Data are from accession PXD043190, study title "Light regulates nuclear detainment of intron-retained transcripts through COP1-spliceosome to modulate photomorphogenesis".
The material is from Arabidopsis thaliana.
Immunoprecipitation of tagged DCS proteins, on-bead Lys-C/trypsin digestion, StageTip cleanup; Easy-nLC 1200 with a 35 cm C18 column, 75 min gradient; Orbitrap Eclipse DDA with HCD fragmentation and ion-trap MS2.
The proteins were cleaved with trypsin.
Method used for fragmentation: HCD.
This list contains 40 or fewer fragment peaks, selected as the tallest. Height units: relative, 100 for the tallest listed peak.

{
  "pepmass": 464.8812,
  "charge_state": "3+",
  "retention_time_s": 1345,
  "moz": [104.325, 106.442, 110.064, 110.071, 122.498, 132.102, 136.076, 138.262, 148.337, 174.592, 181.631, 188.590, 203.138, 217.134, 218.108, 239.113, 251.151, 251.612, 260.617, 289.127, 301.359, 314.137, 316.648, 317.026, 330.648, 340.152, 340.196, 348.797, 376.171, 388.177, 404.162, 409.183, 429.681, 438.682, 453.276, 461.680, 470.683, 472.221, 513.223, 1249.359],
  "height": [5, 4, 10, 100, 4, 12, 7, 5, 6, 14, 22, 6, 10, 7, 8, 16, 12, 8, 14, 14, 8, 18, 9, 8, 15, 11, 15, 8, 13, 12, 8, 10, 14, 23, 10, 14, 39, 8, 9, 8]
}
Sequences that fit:
* HTHSGGTM(ox)DLHAL | very strong, 99%
PTMs: oxidation on M8; Precursor error: -2.5 ppm; Explained intensity: 56%; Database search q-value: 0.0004; Taxon: Arabidopsis thaliana; Residues whose order the peaks leave open: H1-T2, S4-G5, T7-D9
Peaks accounted for:
| m/z | ion |
|---|---|
| 110.07 | imm(H) |
| 132.10 | y1 |
| 188.59 | b3++ |
| 203.14 | y2 |
| 239.11 | b2 |
| 251.15 | internal LH |
| 251.61 | b5-H2O++ |
| 260.62 | b5++ |
| 289.13 | b6++ |
| 330.65 | b7-H2O++ |
| 340.20 | y3 |
| 376.17 | b3 |
| 404.16 | b8-H2O++ |
| 453.28 | y4 |
| 461.68 | b9-H2O++ |
| 470.68 | b9++ |